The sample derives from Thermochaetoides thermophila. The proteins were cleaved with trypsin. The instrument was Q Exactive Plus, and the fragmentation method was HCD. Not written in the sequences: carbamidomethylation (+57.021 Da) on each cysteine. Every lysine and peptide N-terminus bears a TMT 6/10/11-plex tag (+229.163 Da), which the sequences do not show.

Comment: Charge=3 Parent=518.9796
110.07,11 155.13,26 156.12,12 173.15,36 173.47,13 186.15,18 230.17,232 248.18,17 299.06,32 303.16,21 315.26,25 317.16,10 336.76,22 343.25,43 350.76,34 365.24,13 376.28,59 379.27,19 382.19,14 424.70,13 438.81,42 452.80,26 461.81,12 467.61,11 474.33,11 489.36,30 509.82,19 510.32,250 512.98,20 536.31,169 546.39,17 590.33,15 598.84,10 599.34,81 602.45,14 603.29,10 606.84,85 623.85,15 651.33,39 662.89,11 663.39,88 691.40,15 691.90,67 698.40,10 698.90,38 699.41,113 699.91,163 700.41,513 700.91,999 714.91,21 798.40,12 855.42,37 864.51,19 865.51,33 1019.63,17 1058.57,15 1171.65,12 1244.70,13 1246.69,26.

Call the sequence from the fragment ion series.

The 3+ precursor ion, m/z 518.9796, has neutral mass 1553.917 Da.

y series, C-terminal end first, starting from the mass of water plus a proton (19.018):
y1 376.28: +357.26 = K(+229.16)
y2 536.31: +160.03 = C(+57.02)
y3 651.33: +115.02 = D
y4 798.40: +147.07 = F
y5 855.42: +57.02 = G
Subtract the last y ion from the whole peptide (MH+): 699.50 = maybe K(+229.16) + L/I, after taking off the terminal +229.16; order not shown

Here is the b series, read from the N-terminus and starting from a proton (1.007):
b1 343.25: +342.24 = L/I with the terminal +229.16
b 1019.63: +676.38 = a gap of unknown composition
From the last b ion to the whole peptide (MH+, less water): 517.28 = maybe C(+57.02) + K(+229.16); order not shown

From b 343.25, y 855.42 and the neutral mass: 357.26 = K(+229.16)

Match: LKGFDCK, calculated mass 1553.921 Da. Caveat: nothing in these steps tells L from I.

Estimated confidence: near certain, 99%
Explained peaks: 376.28 (y1), 536.31 (y2), 651.33 (y3), 798.40 (y4), 855.42 (y5), 606.84 (y6++), 343.25 (b1), 350.76 (b2++), 379.27 (b3++), 452.80 (b4++), 1019.63 (b5), 510.32 (b5++), 590.33 (b6++), 315.26 (a1), 512.98 (prec-H2O+++), 230.17 (intact tag)